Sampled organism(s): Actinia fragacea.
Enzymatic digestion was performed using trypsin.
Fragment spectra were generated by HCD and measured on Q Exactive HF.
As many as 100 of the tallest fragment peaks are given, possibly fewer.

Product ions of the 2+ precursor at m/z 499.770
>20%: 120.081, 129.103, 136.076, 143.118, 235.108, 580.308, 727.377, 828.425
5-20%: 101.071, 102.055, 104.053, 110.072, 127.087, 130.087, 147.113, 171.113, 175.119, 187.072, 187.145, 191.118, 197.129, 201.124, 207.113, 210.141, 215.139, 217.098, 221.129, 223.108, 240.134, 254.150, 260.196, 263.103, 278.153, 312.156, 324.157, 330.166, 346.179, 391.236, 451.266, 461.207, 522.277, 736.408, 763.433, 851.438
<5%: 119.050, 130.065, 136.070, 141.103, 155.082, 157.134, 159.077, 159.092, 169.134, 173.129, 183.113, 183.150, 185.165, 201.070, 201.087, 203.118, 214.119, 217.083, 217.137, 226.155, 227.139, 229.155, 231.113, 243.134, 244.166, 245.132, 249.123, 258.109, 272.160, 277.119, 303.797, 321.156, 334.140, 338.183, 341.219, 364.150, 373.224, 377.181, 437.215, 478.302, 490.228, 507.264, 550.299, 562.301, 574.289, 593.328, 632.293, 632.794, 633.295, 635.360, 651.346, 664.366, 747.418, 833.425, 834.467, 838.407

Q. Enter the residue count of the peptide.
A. A total of 8 residues.

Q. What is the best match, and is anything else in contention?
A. GLTFELYR (99%)

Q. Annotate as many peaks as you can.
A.
* 175.119 = y1
* 338.183 = y2
* 451.266 = y3
* 580.308 = y4
* 727.377 = y5
* 828.425 = y6
* 171.113 = b2
* 272.160 = b3
* 321.156 = y2-NH3
* 562.301 = y4-H2O
* 254.150 = b3-H2O
* 143.118 = a2
* 244.166 = a3
* 102.055 = Imm-E
* 120.081 = Imm-F
* 136.076 = Imm-Y

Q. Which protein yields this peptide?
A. Uncharacterized protein LOC116292101 (LOC116292101, A0A6P8HFM3, Actinia tenebrosa), residues 189 to 196.

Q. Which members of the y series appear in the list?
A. y1, y2, y3, y4, y5 and y6.